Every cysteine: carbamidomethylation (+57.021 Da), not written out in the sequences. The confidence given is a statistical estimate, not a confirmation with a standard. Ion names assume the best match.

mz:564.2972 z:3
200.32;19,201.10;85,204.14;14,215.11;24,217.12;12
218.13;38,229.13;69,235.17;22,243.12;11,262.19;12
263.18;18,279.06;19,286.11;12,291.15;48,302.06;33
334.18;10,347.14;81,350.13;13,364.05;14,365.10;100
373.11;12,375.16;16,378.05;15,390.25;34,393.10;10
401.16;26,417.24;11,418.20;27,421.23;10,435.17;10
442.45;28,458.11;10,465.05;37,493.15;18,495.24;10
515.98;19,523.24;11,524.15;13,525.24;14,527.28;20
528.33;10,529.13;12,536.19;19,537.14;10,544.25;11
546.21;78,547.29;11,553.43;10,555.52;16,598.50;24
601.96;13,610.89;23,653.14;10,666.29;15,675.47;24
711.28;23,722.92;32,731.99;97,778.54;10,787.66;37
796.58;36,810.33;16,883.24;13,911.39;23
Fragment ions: y2 = 204.14, y3 = 291.15, y4 = 390.25, y5 = 527.28, y7 = 711.28, y11++ = 553.43, y12++ = 610.89, y13++ = 675.47, y14++ = 731.99, y15++ = 796.58, b2 = 229.13, a2 = 201.10
First choice: VELEN[Deamidated]GHTVLAHVSGK, probability 95%
Modifications: deamidation on N5
Chemical formula: C73H119N21O25
Calculated monoisotopic mass: 1689.8686 Da
Matched intensity: 31%
Cleavages seen: 10 of 15
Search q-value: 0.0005

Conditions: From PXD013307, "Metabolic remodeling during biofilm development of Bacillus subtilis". The sample originates from Bacillus subtilis subsp. subtilis NCIB 3610 = ATCC 6051 = DSM 10. Recorded for this sample: strain: NCIB 3610; material: pellicle biofilm cells; time: 32 h. The peptides result from digestion with trypsin. Fragmentation method: HCD. The fragment scans are low resolution (about ±0.5 m/z).